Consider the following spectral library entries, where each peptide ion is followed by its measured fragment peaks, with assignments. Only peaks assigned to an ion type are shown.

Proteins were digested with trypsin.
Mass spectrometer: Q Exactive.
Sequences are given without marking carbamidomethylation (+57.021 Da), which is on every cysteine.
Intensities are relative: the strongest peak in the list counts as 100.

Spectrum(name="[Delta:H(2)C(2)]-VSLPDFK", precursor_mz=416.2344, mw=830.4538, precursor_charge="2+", Mz=[120.081, 126.091, 129.102, 130.086, 147.113, 173.129, 183.112, 183.149, 185.092, 185.128, 195.113, 201.123, 211.144, 213.087, 213.123, 235.108, 263.102, 276.171, 277.154, 294.181, 308.198, 326.173, 360.155, 409.208, 488.251, 506.261, 619.346], intensity=[100, 2, 94, 63, 89, 5, 4, 6, 6, 80, 94, 6, 2, 54, 53, 6, 2, 14, 2, 79, 10, 9, 17, 10, 7, 37, 6], ann=["Imm-F", "b1", "y1-H2O", "y1-NH3", "y1", "internal SL-CO", "internal SL-H2O", "internal LP-CO", "internal PD-CO", "a2", "b2-H2O", "internal SL", "internal LP", "internal PD", "b2", "internal DF-CO", "internal DF", "y2-H2O", "y2-NH3", "y2", "b3-H2O", "internal LPD", "internal PDF", "y3", "y4-H2O", "y4", "y5"])
Confidence: 0.90

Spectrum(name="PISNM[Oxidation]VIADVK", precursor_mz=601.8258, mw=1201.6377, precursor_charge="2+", Mz=[129.102, 130.086, 147.113, 183.149, 211.144, 228.170, 246.181, 286.139, 298.176, 300.155, 349.117, 360.195, 361.153, 361.206, 395.192, 399.226, 412.219, 432.248, 448.186, 495.256, 545.333, 559.251, 644.396, 658.328, 928.510, 957.456, 992.514, 1041.595], intensity=[91, 36, 61, 100, 18, 5, 41, 4, 7, 12, 17, 4, 6, 8, 4, 4, 5, 19, 12, 6, 12, 7, 5, 7, 20, 4, 8, 6], ann=["y1-H2O", "y1-NH3", "y1", "a2", "b2", "y2-H2O", "y2", "internal ADV", "b3", "internal IAD", "internal SNM[Oxidation]", "internal M[Oxidation]VI", "internal NM[Oxidation]V", "y3", "b4-NH3", "internal VIAD", "b4", "y4", "internal SNM[Oxidation]V", "b5-CH4SO", "y5", "b5", "y6", "b6", "y9-CH4SO", "b9", "y9", "y10-CH4SO"])
Confidence: 0.99

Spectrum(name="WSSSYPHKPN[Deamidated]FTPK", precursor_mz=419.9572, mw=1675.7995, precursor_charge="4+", Mz=[120.081, 129.102, 130.086, 136.076, 147.113, 159.092, 226.155, 244.166, 341.182, 345.212, 363.214, 461.202, 474.271, 485.263, 492.281, 525.280, 526.281, 533.788, 575.293, 589.293, 607.307, 686.351, 704.362, 832.458], intensity=[51, 80, 23, 100, 37, 55, 16, 68, 5, 7, 14, 4, 11, 4, 10, 4, 4, 5, 10, 3, 6, 4, 18, 5], ann=["Imm-F", "y1-H2O", "y1-NH3", "Imm-Y", "y1", "Imm-W", "y2-H2O", "y2", "internal KPN[Deamidated]", "y3", "internal PHK", "internal PN[Deamidated]FT", "y4-H2O", "y8 2+", "y4", "y9-NH3 2+", "internal YPHK", "y9 2+", "internal PHKPN[Deamidated]", "y5-H2O", "y5", "y6-H2O", "y6", "y7"])
Confidence: 0.99

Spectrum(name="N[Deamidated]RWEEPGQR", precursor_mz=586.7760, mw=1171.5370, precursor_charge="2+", Mz=[155.081, 157.108, 158.092, 159.092, 175.119, 186.088, 227.103, 255.109, 272.135, 283.140, 286.151, 303.177, 316.130, 343.174, 360.200, 439.241, 440.225, 445.171, 457.252, 472.233, 520.749, 529.262, 568.283, 570.229, 577.766, 578.264, 601.272, 688.304, 697.330, 699.272, 715.337, 716.299, 870.374, 883.401, 884.390, 901.416, 970.436, 998.440], intensity=[3, 5, 13, 28, 61, 4, 3, 42, 18, 13, 7, 3, 5, 3, 3, 3, 22, 2, 100, 4, 16, 65, 6, 6, 4, 11, 13, 22, 6, 3, 23, 43, 10, 3, 3, 33, 8, 7], ann=["internal PG", "y1-H2O", "y1-NH3", "Imm-W", "y1", "internal GQ", "internal EP", "b2-NH3", "b2", "internal PGQ", "y2-NH3", "y2", "internal WE", "y3-NH3", "y3", "y4-H2O", "y4-NH3", "internal WEE", "y4", "internal RWE", "y8-NH3 2+", "y8 2+", "y5-H2O", "b4-NH3", "p-H2O 2+", "p-NH3 2+", "internal RWEE", "a5", "y6-H2O", "b5-NH3", "y6", "b5", "b7", "y7-H2O", "y7-NH3", "y7", "a8", "b8"])
Confidence: 0.99